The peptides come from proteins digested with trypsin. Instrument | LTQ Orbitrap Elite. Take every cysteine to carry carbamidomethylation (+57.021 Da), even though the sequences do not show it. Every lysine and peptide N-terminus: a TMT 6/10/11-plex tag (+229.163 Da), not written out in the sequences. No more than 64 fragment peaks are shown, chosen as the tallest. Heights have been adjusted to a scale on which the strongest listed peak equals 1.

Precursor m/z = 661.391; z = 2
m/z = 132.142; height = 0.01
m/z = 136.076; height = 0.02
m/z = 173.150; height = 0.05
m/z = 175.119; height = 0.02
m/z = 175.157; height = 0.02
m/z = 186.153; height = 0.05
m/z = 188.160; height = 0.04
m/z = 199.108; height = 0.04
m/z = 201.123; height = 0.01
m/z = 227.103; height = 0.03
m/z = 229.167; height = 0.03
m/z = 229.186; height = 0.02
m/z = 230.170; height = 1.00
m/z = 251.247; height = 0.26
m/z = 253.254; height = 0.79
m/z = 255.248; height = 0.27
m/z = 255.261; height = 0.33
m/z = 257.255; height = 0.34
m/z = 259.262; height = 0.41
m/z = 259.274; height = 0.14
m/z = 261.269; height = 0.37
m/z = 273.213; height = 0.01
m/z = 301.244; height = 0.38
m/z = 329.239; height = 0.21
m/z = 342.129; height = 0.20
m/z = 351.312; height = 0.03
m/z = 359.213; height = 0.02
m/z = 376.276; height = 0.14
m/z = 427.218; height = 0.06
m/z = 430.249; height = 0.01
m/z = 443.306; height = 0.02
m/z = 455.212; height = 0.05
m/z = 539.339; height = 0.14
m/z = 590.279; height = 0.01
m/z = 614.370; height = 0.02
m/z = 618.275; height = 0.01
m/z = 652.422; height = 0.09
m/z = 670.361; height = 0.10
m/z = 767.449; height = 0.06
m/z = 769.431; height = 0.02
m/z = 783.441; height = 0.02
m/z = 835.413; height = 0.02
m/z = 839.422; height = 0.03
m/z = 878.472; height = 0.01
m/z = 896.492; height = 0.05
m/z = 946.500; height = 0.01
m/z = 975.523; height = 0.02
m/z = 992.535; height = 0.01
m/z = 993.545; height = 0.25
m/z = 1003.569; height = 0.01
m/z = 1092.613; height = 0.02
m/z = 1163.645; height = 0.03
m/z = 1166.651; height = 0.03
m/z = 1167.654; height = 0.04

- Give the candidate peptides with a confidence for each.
  VPEDIYK (99%)

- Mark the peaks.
  376.276 y1 +K, 539.339 y2 +Y, 652.422 y3 +I, 767.449 y4 +D, 896.492 y5 +E, 993.545 y6 +P, 329.239 b1 +V, 670.361 b4 +PED, 783.441 b5 +I, 946.500 b6 +Y, 301.244 a1, 342.129 PED internal, 455.212 PEDI internal, 618.275 PEDIY internal, 136.076 imm. Y, 230.170 cleaved tag

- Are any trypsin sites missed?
  There are none.

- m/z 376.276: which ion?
  It is y1 at m/z 376.276: the last residue (K), charge 1+.